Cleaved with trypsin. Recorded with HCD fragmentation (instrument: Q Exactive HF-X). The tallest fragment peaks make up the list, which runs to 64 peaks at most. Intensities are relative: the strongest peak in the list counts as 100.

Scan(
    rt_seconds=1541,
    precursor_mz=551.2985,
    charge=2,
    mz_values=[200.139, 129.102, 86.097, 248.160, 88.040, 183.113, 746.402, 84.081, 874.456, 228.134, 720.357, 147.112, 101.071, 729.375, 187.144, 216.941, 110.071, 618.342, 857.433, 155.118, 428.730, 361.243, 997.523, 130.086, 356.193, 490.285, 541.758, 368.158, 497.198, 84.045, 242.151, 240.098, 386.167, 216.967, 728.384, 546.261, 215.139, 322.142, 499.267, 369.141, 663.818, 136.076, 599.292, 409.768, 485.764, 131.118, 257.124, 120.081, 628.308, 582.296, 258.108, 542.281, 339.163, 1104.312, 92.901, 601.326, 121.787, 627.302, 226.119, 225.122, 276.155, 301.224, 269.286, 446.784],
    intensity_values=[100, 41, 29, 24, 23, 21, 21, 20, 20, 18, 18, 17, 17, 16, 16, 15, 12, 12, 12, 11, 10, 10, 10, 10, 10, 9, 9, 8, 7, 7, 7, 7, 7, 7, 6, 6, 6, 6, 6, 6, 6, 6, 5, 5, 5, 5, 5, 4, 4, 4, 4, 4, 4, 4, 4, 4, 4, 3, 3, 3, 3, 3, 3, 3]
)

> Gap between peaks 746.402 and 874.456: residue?
Gap: 128.054 | Match: glutamine (Q) | Residue mass: 128.059

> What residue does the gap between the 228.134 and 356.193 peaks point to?
Difference 128.059, in line with glutamine (Q) (residue mass 128.059).

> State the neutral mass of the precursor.
Neutral mass: 1100.582 Da; formula: (m/z − 1.00728) × 2.

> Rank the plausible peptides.
NLQQQEITK, probability 0.99

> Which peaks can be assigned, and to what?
{"imm(E-H2O)": 84.045, "imm(K-NH3)": 84.081, "imm(L/I)": 86.097, "imm(Q)": 101.071, "y1-H2O": 129.102, "y1-NH3": 130.086, "y1": 147.112, "internal IT-CO": 187.144, "a2": 200.139, "internal IT": 215.139, "b2": 228.134, "internal QE-H2O": 240.098, "internal LQ": 242.151, "y2": 248.160, "internal QQ": 257.124, "internal QE": 258.108, "b3-NH3": 339.163, "b3": 356.193, "y3": 361.243, "internal QQE-H2O": 368.158, "internal QQE": 386.167, "y7-H2O 2+": 428.730, "y8-NH3 2+": 485.764, "y4": 490.285, "y5-NH3": 601.326, "y5": 618.342, "y6-H2O": 728.384, "y6-NH3": 729.375, "y6": 746.402, "y7-NH3": 857.433, "y7": 874.456}

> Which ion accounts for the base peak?
The peak at m/z 200.139 is assigned to a2, which represents the first 2 residues (NL), charge 1+, minus CO.

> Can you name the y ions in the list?
y1, y2, y3, y4, y5, y6 and y7.

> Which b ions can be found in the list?
b2 and b3.